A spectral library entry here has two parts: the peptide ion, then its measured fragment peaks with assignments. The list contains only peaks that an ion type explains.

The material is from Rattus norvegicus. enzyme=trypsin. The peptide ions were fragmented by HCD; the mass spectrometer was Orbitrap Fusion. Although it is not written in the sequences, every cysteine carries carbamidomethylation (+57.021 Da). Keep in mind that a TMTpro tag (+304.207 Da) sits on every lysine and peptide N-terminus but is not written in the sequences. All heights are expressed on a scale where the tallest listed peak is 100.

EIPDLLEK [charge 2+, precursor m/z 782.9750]
[434.257 100] (b1),
[547.341 60] (b2),
[451.320 48] (y1),
[1018.610 47] (y6),
[759.420 28] (b4),
[580.362 23] (y2),
[305.214 22] (tag ion),
[806.531 18] (y4),
[519.346 18] (a2),
[406.262 17] (a1),
[693.446 14] (y3),
[326.171 12] (int. IPD),
[872.504 9] (b5),
[1114.632 8] (b7),
[985.589 7] (b6),
[1131.693 6] (y7),
[213.087 5] (int. PD),
[921.557 4] (y5),
[439.254 4] (int. IPDL),
[562.351 3] (y2-H2O),
[568.298 3] (int. PDLLE),
[1000.600 2] (y6-H2O)
Est. probability: 99%

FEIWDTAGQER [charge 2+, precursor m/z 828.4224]
[661.326 100] (y6),
[175.119 36] (y1),
[581.325 30] (b2),
[305.214 24] (tag ion),
[452.283 21] (b1),
[995.515 21] (b5),
[694.410 19] (b3),
[962.432 16] (y8),
[1204.560 13] (y10),
[560.279 12] (y5),
[1075.513 12] (y9),
[1096.564 9] (b6),
[776.354 9] (y7),
[945.405 9] (y8-NH3),
[424.289 9] (a1),
[186.087 8] (int. GQ),
[287.135 8] (y2-NH3),
[158.092 6] (y1-NH3),
[489.240 6] (y4),
[358.171 6] (int. TAGQ),
[120.081 6] (F immonium),
[159.092 6] (W immonium),
[302.114 6] (int. WD)
Est. probability: 99%